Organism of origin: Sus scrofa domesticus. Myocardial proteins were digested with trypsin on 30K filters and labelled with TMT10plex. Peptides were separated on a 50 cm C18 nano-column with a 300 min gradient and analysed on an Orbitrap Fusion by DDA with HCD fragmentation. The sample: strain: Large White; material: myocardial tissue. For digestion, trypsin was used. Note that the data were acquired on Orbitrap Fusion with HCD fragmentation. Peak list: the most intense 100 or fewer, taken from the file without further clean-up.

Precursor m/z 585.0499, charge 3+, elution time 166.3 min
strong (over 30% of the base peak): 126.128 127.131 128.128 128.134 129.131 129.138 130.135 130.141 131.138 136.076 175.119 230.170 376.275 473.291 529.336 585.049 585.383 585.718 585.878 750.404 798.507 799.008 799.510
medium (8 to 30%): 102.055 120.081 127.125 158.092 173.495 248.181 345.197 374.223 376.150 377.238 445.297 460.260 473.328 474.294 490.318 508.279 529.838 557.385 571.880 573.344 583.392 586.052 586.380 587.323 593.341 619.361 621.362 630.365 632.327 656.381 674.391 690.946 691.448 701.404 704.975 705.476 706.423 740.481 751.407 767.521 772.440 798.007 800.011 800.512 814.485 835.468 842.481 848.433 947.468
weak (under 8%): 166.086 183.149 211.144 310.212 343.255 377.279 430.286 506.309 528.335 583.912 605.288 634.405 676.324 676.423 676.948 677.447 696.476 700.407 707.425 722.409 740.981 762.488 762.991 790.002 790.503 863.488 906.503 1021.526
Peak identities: y1 +R (175.119), y5 (583.392), y6 +I (696.476), y10^2+ (704.975), b1 +(tmt)-D (345.197), b3 +LE (587.323), b4 +I (700.407), b5^2+ +K(tmt) (529.336), b7^2+ +IP (634.405), b8^2+ +I (690.946), b9^2+ +V (740.481), y1-NH3 (158.092), a2 (430.286), p^3+ (585.049), imm(E) (102.055), cleaved tag (230.170), reporter (126.128), reporter (127.125), reporter (127.131), reporter (128.128), reporter (128.134), reporter (129.131), reporter (129.138), reporter (130.135), reporter (130.141), reporter (131.138), b5^2+ 13C (529.838), p^3+ 13C (585.383), p^3+ 13C2 (585.718), p^3+ 13C3 (586.052), b8^2+ 13C (691.448), y10^2+ 13C (705.476), b9^2+ 13C (740.981)
Suggested sequence: (tmt)-DLEIK(tmt)IPIVVR - 99%
Modified residues: a TMT 6/10/11-plex tag on the N-terminus and a TMT 6/10/11-plex tag on K5 | Calculated monoisotopic mass: 1752.1279 Da | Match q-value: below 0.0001 | Protein match: Succinate--CoA ligase [ADP-forming] subunit beta, mitochondrial (SUCLA2, A0A287AR48) | Location: 397-407
Likely interfering peptide: (tmt)-GSVPYDAELSFALR (3+), giving b2 (374.223), b3 (473.291), y4 (506.309), y5 (593.341), y6 (706.423), y7 (835.468), b6 (848.433), y8 (906.503), y9 (1021.526)